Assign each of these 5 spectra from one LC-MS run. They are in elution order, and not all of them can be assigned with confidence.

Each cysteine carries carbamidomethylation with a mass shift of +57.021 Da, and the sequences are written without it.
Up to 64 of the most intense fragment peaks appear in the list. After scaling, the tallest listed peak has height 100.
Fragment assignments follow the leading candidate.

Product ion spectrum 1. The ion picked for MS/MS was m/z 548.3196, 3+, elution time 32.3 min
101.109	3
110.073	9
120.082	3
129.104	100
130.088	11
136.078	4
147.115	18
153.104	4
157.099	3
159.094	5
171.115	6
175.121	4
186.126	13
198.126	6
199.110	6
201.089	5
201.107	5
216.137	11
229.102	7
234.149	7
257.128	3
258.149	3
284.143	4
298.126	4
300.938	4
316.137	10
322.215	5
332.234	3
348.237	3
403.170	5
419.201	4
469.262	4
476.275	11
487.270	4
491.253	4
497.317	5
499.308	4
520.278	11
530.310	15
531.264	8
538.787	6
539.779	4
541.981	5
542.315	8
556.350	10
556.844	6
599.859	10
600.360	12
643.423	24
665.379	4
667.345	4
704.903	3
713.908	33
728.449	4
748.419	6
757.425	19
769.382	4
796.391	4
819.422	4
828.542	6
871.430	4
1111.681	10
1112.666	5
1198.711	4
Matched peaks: y1 +K (147.12); y3 +GK (332.23); y6 +PTL (643.42); y6++ (322.22); y8 +GK (828.54); y10 +PW (1111.68); y11 +S (1198.71); y11++ (599.86); y12++ +M (665.38); y13++ +P (713.91); y13+++ (476.28); y14++ +S (757.43); b2 +KS (216.14); b3++ +P (157.10); b5 +MS (531.26); b8 +PWG (871.43); b14++ (748.42); y1-H2O (129.10); y1-NH3 (130.09); y13-H2O++ (704.90); b2-H2O (198.13); b2-NH3 (199.11); b5-H2O++ (257.13); b7-H2O (796.39); a1 (101.11); precursor-H2O+++ (541.98); int(LG) (171.12); int(GK) (186.13); int(PM-CO) (201.11); int(PM) (229.10); int(PW) (284.14); int(SPM-H2O) (298.13); int(SPM) (316.14); int(SPMS) (403.17); int(PWGK) (469.26); int(PTLGK) (497.32); immonium W (159.09); precursor-H2O+++ 13C (542.32); y11++ 13C (600.36)
Putative IDs: {"KSPMSPWGKPTLGKK picked at isotope +1": 0.99}

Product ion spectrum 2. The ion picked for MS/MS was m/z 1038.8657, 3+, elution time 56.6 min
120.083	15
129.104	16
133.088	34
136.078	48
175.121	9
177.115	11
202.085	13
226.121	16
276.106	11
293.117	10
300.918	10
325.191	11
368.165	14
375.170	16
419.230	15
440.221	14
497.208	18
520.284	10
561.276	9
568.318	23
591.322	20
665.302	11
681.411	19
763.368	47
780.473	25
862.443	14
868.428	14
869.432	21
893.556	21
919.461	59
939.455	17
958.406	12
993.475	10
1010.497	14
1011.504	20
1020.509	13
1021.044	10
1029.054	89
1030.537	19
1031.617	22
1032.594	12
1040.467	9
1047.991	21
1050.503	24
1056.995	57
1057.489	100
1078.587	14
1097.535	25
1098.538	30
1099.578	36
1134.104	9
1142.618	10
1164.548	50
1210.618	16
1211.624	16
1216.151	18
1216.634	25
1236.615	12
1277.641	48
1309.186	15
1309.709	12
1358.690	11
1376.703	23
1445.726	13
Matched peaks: y4 (419.23); y5 +T (520.28); y6 +A (591.32); y8 +GD (763.37); y9 +V (862.44); y10 +G (919.46); y11 +M (1050.50); y12 +N (1164.55); y13 +I (1277.64); y14 +V (1376.70); y20++ (1029.05); y21++ +V (1078.59); y22++ +Q (1142.62); y25++ +SVM[Oxidation] (1309.19); b3 +FGY (368.17); b4 +E (497.21); b8 (958.41); b9 +V (1057.49); y1-H2O (129.10); y14-H2O (1358.69); y22-NH3++ (1134.10); b6-H2O (665.30); b9-CH4SO (993.48); int(SN) (202.09); int(PQ) (226.12); int(M[Oxidation]Q) (276.11); int(YE) (293.12); int(QVP) (325.19); int(PQVD) (440.22); int(PQVDK) (568.32); immonium F (120.08); immonium Y (136.08)
Putative IDs: {"FGYESVM[Oxidation]QVPQVDKIVINMGVGDATSNAK picked at isotope +1": 0.90}

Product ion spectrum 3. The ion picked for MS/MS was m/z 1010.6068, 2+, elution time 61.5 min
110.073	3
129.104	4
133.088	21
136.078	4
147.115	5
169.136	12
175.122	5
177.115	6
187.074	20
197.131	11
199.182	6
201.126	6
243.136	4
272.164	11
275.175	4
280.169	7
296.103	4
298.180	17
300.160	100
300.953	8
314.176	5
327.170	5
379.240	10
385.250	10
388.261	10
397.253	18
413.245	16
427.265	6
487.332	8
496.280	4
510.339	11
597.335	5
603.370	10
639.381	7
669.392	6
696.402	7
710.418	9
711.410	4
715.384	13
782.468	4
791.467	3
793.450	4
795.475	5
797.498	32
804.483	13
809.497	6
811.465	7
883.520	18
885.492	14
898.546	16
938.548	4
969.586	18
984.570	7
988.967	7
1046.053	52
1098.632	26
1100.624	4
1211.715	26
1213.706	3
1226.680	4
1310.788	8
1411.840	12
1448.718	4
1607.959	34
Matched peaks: y1 +K (147.12); y2 +Q (275.18); y3 +L (388.26); y4 +V (487.33); y7 +PNV (797.50); y8 +T (898.55); y9 +A (969.59); y10 +E (1098.63); y11 +I (1211.72); y12 +V (1310.79); y13 +T (1411.84); y15 +PV (1607.96); y15++ (804.48); b2 +GE (187.07); b3 +L (300.16); b4 +I (413.25); b7 +PVT (710.42); y1-H2O (129.10); y15-H2O++ (795.48); a3 (272.16); a4 (385.25); int(PV-CO) (169.14); int(PV) (197.13); int(VT) (201.13); int(EL) (243.14); int(PVT-H2O) (280.17); int(PVT) (298.18); int(IEA) (314.18); int(PVTV) (397.25); int(PVTVI) (510.34); int(PVTVIE) (639.38)
Putative IDs: {"GELIPVTVIEATPNVVLQK": 0.99}

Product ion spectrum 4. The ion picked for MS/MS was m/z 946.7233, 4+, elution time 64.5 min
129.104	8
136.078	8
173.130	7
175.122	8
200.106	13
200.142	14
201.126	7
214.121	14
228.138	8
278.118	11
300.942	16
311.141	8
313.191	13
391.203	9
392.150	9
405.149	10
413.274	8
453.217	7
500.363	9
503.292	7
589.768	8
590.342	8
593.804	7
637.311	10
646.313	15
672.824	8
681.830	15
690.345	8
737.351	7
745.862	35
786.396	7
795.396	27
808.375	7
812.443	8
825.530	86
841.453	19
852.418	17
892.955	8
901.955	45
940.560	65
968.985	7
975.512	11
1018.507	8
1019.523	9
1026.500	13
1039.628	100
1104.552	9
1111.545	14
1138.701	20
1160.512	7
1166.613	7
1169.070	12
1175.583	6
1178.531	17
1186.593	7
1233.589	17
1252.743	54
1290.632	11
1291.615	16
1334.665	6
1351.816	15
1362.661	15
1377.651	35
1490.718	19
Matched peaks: y5 (503.29); y17++ (968.99); y17+++ (646.31); y18++ +D (1026.50); y20++ +GL (1111.55); y21++ +D (1169.07); y22++ +E (1233.59); b2 +NL (228.14); b6 (808.38); b7++ +P (453.22); b8 +I (1018.51); y1-H2O (129.10); b10-H2O (1186.59); b10-H2O++ (593.80); a2 (200.14); immonium Y (136.08)
Putative IDs: {"NLCEKYPIVSIEDGLDENDWDGFKELTVALGDK picked at isotope +1": 0.90}

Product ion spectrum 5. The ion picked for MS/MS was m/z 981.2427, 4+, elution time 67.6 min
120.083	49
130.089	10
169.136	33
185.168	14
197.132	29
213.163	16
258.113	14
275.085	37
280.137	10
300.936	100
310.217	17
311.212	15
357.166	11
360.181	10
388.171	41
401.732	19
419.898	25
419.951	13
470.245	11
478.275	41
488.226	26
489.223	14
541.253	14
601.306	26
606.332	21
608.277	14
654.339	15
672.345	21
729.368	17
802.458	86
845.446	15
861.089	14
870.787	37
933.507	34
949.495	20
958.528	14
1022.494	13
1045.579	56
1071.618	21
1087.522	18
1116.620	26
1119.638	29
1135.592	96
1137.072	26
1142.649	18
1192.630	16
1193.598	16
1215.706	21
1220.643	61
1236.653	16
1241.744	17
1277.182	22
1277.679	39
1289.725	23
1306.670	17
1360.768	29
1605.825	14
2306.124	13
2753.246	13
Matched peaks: y4 (478.28); y6 +GA (606.33); y8 +PV (802.46); y8++ (401.73); y9 +M[Oxidation] (949.50); y19++ (1087.52); b2 +VL (213.16); b3 +P (310.22); y1-NH3 (130.09); b22-NH3 (2306.12); a2 (185.17); immonium F (120.08)
Putative IDs: {"VLPVPMMNIINGGSHADNSIDFQEFMIM[Oxidation]PVGAPSFK picked at isotope +2": 0.15, "VLPVPMMNIIN[Deamidated]GGSHADNSIDFQEFMIM[Oxidation]PVGAPSFK picked at isotope +1": 0.15, "VLPVPMMNIINGGSHADNSIDFQEFM[Oxidation]IMPVGAPSFK picked at isotope +2": 0.15}

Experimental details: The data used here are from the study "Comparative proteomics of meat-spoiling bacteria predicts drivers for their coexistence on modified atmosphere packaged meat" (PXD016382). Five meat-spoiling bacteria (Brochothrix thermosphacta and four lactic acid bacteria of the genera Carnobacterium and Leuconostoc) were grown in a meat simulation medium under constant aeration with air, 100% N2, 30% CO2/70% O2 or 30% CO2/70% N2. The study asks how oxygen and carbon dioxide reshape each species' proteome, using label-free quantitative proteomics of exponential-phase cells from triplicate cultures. Sample details: material: bacterial cells; medium: meat simulation medium; time: exponential growth phase. Protease: trypsin. Instrument and fragmentation method: Q Exactive HF-X, HCD.